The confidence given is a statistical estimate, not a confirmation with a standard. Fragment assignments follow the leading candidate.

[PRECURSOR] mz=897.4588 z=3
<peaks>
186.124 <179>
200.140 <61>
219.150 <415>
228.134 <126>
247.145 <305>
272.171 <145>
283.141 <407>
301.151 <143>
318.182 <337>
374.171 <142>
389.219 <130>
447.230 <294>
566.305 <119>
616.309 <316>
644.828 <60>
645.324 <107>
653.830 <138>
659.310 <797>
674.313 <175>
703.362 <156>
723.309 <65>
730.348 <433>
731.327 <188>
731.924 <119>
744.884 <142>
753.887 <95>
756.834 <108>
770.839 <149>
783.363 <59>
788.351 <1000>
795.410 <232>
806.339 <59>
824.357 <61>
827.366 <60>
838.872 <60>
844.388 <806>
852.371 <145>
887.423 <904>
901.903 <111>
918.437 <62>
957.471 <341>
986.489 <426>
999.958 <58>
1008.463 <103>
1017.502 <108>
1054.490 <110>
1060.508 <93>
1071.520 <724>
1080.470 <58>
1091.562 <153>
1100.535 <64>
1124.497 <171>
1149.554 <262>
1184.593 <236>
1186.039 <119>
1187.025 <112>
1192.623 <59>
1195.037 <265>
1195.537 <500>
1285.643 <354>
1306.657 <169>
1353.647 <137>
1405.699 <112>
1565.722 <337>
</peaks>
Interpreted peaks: 447.230 = y4 | 659.310 = y6 +PD | 730.348 = y7 +A | 844.388 = y8 +N | 957.471 = y9 +L | 1071.520 = y10 +N | 1184.593 = y11 +I | 1285.643 = y12 +T | 247.145 = b2 +FV | 318.182 = b3 +A | 389.219 = b4 +A | 795.410 = b8 | 1091.562 = b11 +PAQ | 1192.623 = b12 +T | 1306.657 = b13 +N | 653.830 = b13²⁺ | 1405.699 = b14 +V | 703.362 = b14²⁺ | 753.887 = b15²⁺ +T | 827.366 = y8-NH3 | 1054.490 = y10-NH3 | 644.828 = b13-H2O²⁺ | 645.324 = b13-NH3²⁺ | 744.884 = b15-H2O²⁺ | 219.150 = a2 | 200.140 = internal IN-CO | 228.134 = internal IN | 283.141 = internal NAP
Top candidate: FVAAPTHAPAQTNVTINLNAPDANSR
Estimated confidence: firm, 99%
Chemical formula: C116H184N36O38
Calculated monoisotopic mass: 2689.3572 Da
Precursor error: -1.0 ppm
Intensity explained: 51%
Backbone bonds with an ion: 15 of 25
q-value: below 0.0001
Protein match: Lipoprotein (MXAN_5228, Q1D1U3)
Species: Myxococcus xanthus
Residues whose order the peaks leave open: F1-V2, P5-A8, P9-Q11, P21-D22, A23-R26
Probable co-eluting peptide: DGKPFEPDHTPDGFYVVGDTENPR (3+, m/z 897.08): 272.171 = y2 | 301.151 = b3 | 616.309 = y5 | 674.313 = b6 | 731.327 = y6 | 788.351 = y7 | 887.423 = y8 | 986.489 = y9 | 1124.497 = b10 | 1149.554 = y10 | 1353.647 = y12 | 1565.722 = y14

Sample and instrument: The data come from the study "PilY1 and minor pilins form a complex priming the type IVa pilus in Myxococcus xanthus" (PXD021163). Sample organism: Myxococcus xanthus DK 1622. Sample conditions: strain: DK1622 derivative. The protease used was trypsin. These spectra were measured on Q Exactive.